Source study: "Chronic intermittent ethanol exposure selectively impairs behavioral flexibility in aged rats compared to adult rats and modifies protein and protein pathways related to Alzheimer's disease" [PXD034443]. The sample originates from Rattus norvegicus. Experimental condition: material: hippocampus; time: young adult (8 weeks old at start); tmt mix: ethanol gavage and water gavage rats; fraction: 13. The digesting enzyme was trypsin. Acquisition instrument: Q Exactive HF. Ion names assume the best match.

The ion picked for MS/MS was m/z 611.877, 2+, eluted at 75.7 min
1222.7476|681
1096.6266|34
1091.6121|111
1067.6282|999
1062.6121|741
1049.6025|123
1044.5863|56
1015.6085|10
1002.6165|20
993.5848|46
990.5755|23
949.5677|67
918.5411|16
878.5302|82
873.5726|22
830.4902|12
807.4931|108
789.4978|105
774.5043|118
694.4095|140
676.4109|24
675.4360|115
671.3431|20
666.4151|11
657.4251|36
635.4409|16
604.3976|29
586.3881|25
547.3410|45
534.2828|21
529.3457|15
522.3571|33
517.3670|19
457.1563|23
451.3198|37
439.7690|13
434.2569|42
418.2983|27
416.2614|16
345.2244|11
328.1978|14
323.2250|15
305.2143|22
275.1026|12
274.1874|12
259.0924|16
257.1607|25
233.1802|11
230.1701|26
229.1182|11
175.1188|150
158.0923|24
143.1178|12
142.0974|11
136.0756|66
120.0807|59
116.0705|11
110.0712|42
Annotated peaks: 120.0807 F immonium, 158.0923 y1-NH3, 175.1188 y1, 257.1607 y2-NH3, 274.1874 y2, 305.2143 intact tag, 328.1978 y3-NH3, 345.2244 y3, 416.2614 y4, 434.2569 b1, 529.3457 y5, 547.3410 b2, 666.4151 a3, 676.4109 y6, 694.4095 b3, 789.4978 y7, 807.4931 b4, 878.5302 b5, 949.5677 b6, 1222.7476 precursor
First choice: [+304.2071]-ELFLAAVR (99%)
Elemental formula: C51[13C]7H96N12[15N]2O14; Calculated mass: 1221.7406 Da; Share of listed intensity explained: 36%; Bonds covered: 7 of 7; Protein match: Peroxisomal targeting signal 1 receptor (Pex5, Q2M2R8); Taxon: Rattus norvegicus; Precursor neutral mass: 1221.739 Da; Stretches of unproven order: none